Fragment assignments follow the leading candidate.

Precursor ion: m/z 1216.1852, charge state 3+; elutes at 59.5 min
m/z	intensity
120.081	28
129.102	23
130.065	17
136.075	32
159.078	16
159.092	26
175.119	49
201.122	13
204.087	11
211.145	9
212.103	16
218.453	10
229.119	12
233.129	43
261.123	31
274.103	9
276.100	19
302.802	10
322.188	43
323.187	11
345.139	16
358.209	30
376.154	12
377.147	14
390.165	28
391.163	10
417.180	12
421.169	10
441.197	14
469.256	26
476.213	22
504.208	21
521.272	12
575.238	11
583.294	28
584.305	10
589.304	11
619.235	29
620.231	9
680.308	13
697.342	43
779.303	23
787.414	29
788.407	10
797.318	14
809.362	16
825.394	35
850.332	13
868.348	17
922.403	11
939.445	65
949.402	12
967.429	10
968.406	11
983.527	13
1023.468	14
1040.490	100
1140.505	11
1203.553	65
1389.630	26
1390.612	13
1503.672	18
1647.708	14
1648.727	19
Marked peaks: [(120.081, "Imm-F"), (136.075, "Imm-Y"), (159.078, "b_2"), (159.092, "Imm-W"), (175.119, "y_1"), (201.122, "ID-CO internal"), (212.103, "b_3-H2O"), (229.119, "ID internal"), (233.129, "PY-CO internal"), (261.123, "PY internal"), (274.103, "SAD internal"), (276.100, "GM(ox)A internal"), (322.188, "y_2"), (345.139, "b_4"), (377.147, "TGM(ox)A internal"), (390.165, "PYE internal"), (421.169, "SADF internal"), (469.256, "y_3"), (504.208, "PYEN internal"), (575.238, "b_6-H2O"), (583.294, "y_4"), (619.235, "PYEND internal"), (680.308, "y_5-NH3"), (697.342, "y_5"), (779.303, "b_8-H2O"), (797.318, "b_8"), (825.394, "y_6"), (850.332, "b_9-H2O"), (868.348, "b_9"), (922.403, "y_7-NH3"), (939.445, "y_7"), (949.402, "b_10-H2O"), (967.429, "b_10"), (1023.468, "y_8-NH3"), (1040.490, "y_8"), (1203.553, "y_9"), (1389.630, "y_10"), (1503.672, "y_11"), (1647.708, "y_13")]
Putative IDs: {"ASADFTGM(ox)AVIDADPYENDGSNWYTNQNNFFR": "confident"}
Modifications: oxidation on M8
Precursor error: -1.1 ppm
Intensity explained: 74%
Cleavages seen: 17 of 31
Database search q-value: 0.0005
Observed mass: 3645.534 Da
Residues whose order the peaks leave open: A1-S2, A3-D4, F5-M8, I11-D19, G20-S21

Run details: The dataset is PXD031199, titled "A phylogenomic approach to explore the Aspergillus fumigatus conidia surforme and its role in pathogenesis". Sample conditions: material: conidial surface peptides (trypsin shaving); medium: potato dextrose agar. Peptides were produced with trypsin as the protease. Instrument = Q Exactive HF.